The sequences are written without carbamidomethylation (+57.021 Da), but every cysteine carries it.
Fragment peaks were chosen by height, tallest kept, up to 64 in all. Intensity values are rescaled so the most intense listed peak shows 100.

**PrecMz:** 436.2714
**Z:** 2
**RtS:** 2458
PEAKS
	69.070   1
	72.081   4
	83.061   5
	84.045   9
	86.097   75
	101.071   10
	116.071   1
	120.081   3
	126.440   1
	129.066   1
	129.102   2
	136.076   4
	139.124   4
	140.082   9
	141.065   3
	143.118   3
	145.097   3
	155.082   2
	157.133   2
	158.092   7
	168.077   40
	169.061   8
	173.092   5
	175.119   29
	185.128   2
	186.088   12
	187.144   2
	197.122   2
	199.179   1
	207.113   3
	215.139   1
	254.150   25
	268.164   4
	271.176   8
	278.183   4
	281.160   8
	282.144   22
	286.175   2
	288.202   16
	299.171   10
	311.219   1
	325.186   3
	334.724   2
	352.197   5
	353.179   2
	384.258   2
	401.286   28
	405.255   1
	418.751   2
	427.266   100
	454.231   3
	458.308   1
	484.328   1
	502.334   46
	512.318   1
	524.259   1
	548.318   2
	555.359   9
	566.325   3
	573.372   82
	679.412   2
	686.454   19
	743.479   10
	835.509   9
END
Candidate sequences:
* QGIATLLR | near certain
Mods: none
Formula: C38H70N12O11
Calculated mass: 870.5287 Da
Intensity explained: 86%
Protein match: HECT-type E3 ubiquitin transferase (SMACR_06263, A0A8S8ZDN5)
Organism: Sordaria macrospora
Precursor neutral mass: 870.528 Da
Stretches of unproven order: none
Labelled peaks: 427.266 = parent-H2O²⁺, 573.372 = y5, 86.097 = L/I immonium, 502.334 = y4, 168.077 = b2-H2O, 175.119 = y1, 401.286 = y3, 282.144 = b3-NH3, 686.454 = y6, 288.202 = y2, 186.088 = b2, 101.071 = a1, 299.171 = b3, 743.479 = y7, 84.045 = Q-NH3 immonium, 555.359 = y5-H2O, 281.160 = b3-H2O, 169.061 = b2-NH3, 271.176 = a3, 158.092 = a2, 173.092 = internal AT, 352.197 = b4-H2O, 278.183 = y5-H2O²⁺, 268.164 = internal IAT-H2O, 454.231 = b5-NH3, 566.325 = b6-H2O, 145.097 = internal AT-CO, 384.258 = y3-NH3, 187.144 = internal TL-CO, 353.179 = b4-NH3, 286.175 = internal IAT, 155.082 = internal AT-H2O, 185.128 = internal IA, 157.133 = internal IA-CO, 679.412 = b7-H2O, 334.724 = y6-H2O²⁺, 215.139 = internal TL, 484.328 = y4-H2O

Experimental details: This one is from Sordaria macrospora. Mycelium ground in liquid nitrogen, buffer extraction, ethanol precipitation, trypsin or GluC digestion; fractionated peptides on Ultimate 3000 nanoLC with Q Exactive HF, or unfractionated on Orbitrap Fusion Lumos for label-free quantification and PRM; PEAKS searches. Sample conditions: strain: R19027 (wild type); genotype: wild type; genome: PRJNA391581; material: mycelium; time: 7 days; medium: BMM liquid medium; method: trypsin digestion, pH 8. Digestion: trypsin.